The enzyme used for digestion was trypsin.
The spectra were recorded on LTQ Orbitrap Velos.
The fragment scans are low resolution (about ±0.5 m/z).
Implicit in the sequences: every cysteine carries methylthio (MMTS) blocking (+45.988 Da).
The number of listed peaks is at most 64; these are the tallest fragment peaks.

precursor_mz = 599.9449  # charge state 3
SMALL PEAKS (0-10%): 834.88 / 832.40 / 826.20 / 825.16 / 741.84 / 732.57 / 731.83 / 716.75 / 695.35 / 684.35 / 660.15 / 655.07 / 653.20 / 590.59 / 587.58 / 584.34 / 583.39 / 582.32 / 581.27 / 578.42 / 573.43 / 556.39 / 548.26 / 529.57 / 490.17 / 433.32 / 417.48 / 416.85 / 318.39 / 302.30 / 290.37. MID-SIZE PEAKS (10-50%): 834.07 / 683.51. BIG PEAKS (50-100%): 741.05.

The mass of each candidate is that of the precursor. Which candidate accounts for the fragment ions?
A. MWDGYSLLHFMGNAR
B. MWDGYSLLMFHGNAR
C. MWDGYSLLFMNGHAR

A
Per candidate, the matched b and y ions number 15 for A, 13 for B and 12 for C.

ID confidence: 0.99
Fragment ions:
741.05 y13(2+)
834.07 y14(2+)
683.51 y12(2+)
573.43 y10(2+)
655.07 y11(2+)
433.32 b3